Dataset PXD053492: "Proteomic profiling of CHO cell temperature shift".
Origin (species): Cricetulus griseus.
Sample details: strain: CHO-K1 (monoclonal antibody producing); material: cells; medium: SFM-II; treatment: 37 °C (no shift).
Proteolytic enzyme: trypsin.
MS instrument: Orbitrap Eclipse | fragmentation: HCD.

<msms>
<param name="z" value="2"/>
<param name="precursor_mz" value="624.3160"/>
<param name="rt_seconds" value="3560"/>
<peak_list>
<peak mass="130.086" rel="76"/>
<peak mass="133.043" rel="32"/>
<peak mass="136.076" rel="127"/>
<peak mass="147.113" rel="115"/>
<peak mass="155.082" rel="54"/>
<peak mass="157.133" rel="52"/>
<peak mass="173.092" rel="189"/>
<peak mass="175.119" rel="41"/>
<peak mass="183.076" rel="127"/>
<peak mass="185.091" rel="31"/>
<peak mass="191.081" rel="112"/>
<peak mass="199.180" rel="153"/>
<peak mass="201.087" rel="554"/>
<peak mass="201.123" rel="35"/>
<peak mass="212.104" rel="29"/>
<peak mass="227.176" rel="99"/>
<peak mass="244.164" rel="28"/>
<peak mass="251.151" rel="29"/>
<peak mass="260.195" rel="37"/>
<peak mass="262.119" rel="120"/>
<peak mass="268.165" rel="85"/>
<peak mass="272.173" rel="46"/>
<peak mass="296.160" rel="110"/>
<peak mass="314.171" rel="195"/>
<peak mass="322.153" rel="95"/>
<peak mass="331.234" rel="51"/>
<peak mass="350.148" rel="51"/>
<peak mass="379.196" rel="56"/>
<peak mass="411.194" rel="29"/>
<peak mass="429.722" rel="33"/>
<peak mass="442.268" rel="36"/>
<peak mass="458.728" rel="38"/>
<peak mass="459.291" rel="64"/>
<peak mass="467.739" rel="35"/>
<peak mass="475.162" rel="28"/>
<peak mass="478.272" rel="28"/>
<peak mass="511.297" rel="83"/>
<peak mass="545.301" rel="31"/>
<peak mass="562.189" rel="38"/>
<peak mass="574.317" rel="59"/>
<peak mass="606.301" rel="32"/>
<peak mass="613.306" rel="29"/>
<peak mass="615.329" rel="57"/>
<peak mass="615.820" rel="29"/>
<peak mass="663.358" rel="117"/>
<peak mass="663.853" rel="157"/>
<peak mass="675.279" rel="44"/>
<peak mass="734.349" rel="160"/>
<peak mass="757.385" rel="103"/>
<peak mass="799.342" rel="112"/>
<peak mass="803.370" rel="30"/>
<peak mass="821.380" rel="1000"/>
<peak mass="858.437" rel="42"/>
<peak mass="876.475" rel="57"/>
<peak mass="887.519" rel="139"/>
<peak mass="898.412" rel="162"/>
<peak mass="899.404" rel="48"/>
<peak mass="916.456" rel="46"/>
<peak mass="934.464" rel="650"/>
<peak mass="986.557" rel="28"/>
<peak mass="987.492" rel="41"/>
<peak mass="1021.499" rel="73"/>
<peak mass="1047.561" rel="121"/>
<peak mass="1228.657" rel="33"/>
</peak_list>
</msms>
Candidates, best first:
1. EAILSC[Carbamidomethyl]DQALK (confidence 0.99)
Modifications: carbamidomethylation on C6; Chemical formula: C52H90N14O19S; Calculated monoisotopic mass: 1246.6227 Da; Mass error: -4.2 ppm; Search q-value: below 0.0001; Neutral mass: 1246.617 Da; Order not fixed by the main ion series: E1-A2
Fragment assignments: y7 821.380; y8 934.464; b2 201.087; b3 314.171; a2 173.092; y6 734.349; int. IL-28 199.180; b2-18 183.076; y1 147.113; b3-18 296.160; int. IL 227.176; y1-17 130.086; y4 459.291; y5 574.317; y3 331.234; y8-18 916.456; y8-18^2+ 458.728; y2 260.195; y4-17 442.268; y8^2+ 467.739; int. LS 201.123; Imm-C(cam) 133.043; y7-18 803.370; y7^2+ 411.194; int. C[Carbamidomethyl]DQA 475.162